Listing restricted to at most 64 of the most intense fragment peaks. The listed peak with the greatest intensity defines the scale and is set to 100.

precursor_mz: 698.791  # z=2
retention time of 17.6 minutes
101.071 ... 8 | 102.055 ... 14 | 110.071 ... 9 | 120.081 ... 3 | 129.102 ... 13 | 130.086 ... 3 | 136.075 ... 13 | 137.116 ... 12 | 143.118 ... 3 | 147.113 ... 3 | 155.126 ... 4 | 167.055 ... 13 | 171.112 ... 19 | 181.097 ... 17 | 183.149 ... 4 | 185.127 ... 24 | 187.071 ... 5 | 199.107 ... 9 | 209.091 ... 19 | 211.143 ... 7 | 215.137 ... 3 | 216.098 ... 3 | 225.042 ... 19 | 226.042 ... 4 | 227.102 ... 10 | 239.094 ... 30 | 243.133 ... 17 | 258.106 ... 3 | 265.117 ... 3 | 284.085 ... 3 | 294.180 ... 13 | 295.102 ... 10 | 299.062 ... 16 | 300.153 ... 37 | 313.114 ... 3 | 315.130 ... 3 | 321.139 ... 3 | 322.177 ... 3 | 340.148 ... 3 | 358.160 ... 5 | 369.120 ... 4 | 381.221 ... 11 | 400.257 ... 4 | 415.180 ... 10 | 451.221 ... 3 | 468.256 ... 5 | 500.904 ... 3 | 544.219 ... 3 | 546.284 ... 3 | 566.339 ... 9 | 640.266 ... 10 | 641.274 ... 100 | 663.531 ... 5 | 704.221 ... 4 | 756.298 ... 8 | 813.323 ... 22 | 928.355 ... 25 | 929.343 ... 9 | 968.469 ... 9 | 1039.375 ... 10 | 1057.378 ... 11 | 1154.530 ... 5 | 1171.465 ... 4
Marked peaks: y1 at 185.127, y2 at 300.153, y3 at 415.180, y4 at 544.219, y7 at 813.323, y8 at 928.355, y9 at 1057.378, b2 at 227.102, b6 at 641.274, b7 at 756.298, y9-18 at 1039.375, b2-18 at 209.091, b3-18 at 322.177, b4-18 at 451.221, a1 at 102.055, a2 at 199.107, PL-28 internal at 183.149, PL internal at 211.143, LE-28 internal at 215.137, LE internal at 243.133, LED-18 internal at 340.148, LED internal at 358.160
Call: EPLEDGDPEDDR(+10)
Estimated confidence: very strong
Calculated monoisotopic mass: 1395.5666 Da
Backbone bonds with an ion: 10 of 11
Precursor neutral mass: 1395.567 Da
Order not fixed by the main ion series: E1-P2

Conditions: The sample was taken from Homo sapiens. Peptides were produced with trypsin as the protease. Fragmentation: HCD; instrument: Q Exactive.